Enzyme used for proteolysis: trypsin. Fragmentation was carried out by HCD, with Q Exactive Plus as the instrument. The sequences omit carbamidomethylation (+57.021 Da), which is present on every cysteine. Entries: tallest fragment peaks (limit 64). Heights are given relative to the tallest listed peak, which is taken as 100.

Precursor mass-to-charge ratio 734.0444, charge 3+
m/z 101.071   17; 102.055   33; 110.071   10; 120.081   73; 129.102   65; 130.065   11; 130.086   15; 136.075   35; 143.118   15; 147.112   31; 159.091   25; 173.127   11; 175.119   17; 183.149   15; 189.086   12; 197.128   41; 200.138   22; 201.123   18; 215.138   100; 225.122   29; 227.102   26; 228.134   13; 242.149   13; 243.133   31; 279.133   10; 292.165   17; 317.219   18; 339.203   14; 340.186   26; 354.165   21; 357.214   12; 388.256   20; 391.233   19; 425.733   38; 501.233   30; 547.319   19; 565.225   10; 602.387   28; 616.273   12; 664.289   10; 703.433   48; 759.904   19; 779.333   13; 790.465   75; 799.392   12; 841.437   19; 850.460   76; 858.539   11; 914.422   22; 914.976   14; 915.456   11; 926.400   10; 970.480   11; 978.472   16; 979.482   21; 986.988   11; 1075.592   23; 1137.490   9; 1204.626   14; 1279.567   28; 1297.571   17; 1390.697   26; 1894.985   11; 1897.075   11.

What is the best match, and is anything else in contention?
ELEFYKWEGDLSTTLAAVK
Confidence: near certain
Other candidates: none

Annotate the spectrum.
102.06: a1
120.08: imm F
129.10: y1-H2O
130.09: y1-NH3
136.08: imm Y
147.11: y1
159.09: imm W
173.13: int LS-CO
189.09: int ST
201.12: int LS
215.14: a2
225.12: b2-H2O
242.15: int AAV
243.13: b2
292.17: int YK
317.22: y3
354.17: b3-H2O
357.21: int TLAA
388.26: y4
501.23: b4-H2O
602.39: y6
664.29: b5-H2O
703.43: y7
759.90: y14(2+)
790.47: y8
841.44: y15(2+)
914.98: y16(2+)
970.48: y17-H2O(2+)
978.47: b7-H2O
979.48: y17(2+)
1075.59: y11
1204.63: y12
1279.57: b10-H2O
1297.57: b10
1390.70: y13

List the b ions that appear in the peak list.
b2 and b10.

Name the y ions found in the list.
y1, y3, y4, y6, y7, y8, y11, y12, y13, y14, y15, y16 and y17.

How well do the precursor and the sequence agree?
The deviation from the calculated m/z of 734.0439 is +0.6 ppm.

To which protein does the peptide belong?
heme oxygenase (biliverdin-producing) (AXG93_4003s1410, A0A176W918), residues 259 to 277 (shared; other genes: 1).